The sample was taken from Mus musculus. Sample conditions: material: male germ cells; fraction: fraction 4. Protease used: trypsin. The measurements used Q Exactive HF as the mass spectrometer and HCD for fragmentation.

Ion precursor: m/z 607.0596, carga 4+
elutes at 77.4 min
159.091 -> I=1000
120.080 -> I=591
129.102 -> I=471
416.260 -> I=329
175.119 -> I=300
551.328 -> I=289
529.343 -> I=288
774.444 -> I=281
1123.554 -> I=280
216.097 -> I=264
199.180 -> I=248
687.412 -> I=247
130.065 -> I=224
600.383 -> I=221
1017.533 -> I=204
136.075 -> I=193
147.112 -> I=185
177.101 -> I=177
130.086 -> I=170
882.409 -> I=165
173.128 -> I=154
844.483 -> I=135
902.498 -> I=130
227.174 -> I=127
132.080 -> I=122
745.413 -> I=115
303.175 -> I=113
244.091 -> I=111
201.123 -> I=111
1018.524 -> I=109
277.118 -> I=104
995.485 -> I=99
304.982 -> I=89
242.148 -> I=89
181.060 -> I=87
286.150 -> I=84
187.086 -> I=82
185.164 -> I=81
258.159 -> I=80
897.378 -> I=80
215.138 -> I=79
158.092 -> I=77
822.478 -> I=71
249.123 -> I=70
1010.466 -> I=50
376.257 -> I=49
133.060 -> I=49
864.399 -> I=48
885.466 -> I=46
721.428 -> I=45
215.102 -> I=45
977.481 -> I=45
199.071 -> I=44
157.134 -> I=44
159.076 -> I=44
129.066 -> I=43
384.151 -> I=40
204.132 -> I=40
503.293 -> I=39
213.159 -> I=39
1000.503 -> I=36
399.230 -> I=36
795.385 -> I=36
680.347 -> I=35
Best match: ILNAHMDSLQWVDQSSALLQR, high, 99%
Mods: none | Theoretical neutral mass: 2424.2220 Da | Precursor mass error: -5.2 ppm | Backbone bonds with an ion: 15 of 20 | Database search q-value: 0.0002 | Organism: Mus musculus | Residues whose order the peaks leave open: N3-M6, W11-V12
Fragment assignments: 159.091 [imm. W]; 416.260 [y3]; 175.119 [y1]; 529.343 [y4]; 774.444 [y7]; 1123.554 [b10]; 216.097 [int QS]; 199.180 [a2]; 687.412 [y6]; 600.383 [y5]; 1017.533 [y9]; 882.409 [b8]; 173.128 [int SL-CO]; 902.498 [y8]; 227.174 [b2]; 303.175 [y2]; 244.091 [int DQ]; 201.123 [int SL]; 995.485 [b9]; 242.148 [int LQ]; 286.150 [y2-NH3]; 158.092 [y1-NH3]; 864.399 [b8-H2O]; 885.466 [y8-NH3]; 215.102 [int VD]; 977.481 [b9-H2O]; 159.076 [int SA]; 1000.503 [y9-NH3]; 399.230 [y3-NH3]; 795.385 [b7]; 680.347 [b6]